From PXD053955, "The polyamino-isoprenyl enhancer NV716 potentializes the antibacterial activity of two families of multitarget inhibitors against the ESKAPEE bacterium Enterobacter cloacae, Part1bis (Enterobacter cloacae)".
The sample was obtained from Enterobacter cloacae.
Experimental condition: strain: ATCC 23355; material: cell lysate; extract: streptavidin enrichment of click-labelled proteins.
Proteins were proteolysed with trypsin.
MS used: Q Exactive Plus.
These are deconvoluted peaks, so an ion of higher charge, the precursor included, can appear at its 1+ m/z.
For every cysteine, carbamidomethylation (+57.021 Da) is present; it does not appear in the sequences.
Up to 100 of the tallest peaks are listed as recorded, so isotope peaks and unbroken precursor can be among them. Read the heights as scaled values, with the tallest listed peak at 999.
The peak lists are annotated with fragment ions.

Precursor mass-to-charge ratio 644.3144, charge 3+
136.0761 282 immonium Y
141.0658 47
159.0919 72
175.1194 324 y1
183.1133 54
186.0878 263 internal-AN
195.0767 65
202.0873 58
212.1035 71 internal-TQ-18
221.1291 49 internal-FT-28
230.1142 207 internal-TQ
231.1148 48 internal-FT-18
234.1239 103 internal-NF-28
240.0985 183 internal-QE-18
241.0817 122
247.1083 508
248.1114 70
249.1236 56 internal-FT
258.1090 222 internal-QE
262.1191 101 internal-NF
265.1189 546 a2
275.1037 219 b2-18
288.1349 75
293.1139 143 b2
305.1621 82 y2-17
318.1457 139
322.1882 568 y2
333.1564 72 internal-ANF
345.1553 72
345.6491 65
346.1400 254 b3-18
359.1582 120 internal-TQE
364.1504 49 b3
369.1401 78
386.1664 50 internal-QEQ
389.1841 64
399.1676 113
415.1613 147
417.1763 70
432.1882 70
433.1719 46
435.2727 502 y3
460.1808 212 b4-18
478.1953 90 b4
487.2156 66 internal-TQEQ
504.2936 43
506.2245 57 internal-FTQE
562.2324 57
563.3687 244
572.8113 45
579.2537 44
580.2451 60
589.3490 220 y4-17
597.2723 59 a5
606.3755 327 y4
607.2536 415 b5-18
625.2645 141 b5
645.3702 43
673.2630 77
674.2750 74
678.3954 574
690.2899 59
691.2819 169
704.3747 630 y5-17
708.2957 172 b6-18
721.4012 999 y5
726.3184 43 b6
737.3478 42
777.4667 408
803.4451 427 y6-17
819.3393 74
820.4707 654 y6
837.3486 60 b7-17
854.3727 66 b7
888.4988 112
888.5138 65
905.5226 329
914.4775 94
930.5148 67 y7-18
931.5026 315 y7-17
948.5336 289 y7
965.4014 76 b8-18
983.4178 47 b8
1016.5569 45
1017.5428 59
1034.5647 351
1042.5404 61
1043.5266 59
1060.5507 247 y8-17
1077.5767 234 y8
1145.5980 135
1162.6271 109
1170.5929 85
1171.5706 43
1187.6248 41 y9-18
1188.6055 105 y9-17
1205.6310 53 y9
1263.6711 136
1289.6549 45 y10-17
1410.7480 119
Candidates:
1) EYANFTQEQVDK(carb)IFR (very likely)
Chemical formula: C86H127N23O28 | Calculated monoisotopic mass: 1929.9221 Da | Intensity explained: 65% | Bonds covered: 13 of 14 | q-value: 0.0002 | Precursor neutral mass: 1929.921 Da | Order not fixed by the main ion series: E1-Y2